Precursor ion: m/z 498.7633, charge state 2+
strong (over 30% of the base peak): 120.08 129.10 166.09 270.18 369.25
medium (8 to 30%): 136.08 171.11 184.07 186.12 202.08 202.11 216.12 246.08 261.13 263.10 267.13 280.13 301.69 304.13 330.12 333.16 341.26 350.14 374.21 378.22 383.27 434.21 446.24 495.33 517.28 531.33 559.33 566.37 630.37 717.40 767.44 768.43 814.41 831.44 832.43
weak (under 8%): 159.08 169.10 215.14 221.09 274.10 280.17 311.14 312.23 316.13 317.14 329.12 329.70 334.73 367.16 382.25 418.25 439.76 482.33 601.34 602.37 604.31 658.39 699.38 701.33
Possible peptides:
1. GKM[Oxidation]ILASNF	99%
PTMs: oxidation on M3 | Formula: C44H73N11O13S | Monoisotopic mass: 995.5110 Da | Precursor mass error: +1.0 ppm | Explained intensity: 48% | Bond coverage: 7 of 8 | Precursor neutral mass: 995.512 Da | Order not shown by the fragments: G1-K2
Explained peaks: F immonium at 120.08; y1 at 166.09; b2-17 at 169.10; b2 at 186.12; y2-17 at 263.10; y2 at 280.13; b5(2+) at 280.17; b3-17 at 316.13; b3 at 333.16; y3-17 at 350.14; y3 at 367.16; int(M[Oxidation]IL) at 374.21; b4-64 at 382.25; a4 at 418.25; b4 at 446.24; b5-64 at 495.33; a5 at 531.33; b5 at 559.33; b6-64 at 566.37; a6 at 602.37; b6 at 630.37; b7-18 at 699.38; b7 at 717.40; b8-64 at 767.44; b8-17 at 814.41; b8 at 831.44

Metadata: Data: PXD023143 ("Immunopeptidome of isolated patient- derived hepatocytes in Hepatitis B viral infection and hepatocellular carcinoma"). The specimen is from Homo sapiens. Sample conditions: extract: HLA-I bound peptides (immunoprecipitation). Take into account that no protease digestion was applied to these peptides. Tandem mass spectra were obtained on Orbitrap Fusion Lumos by means of HCD fragmentation.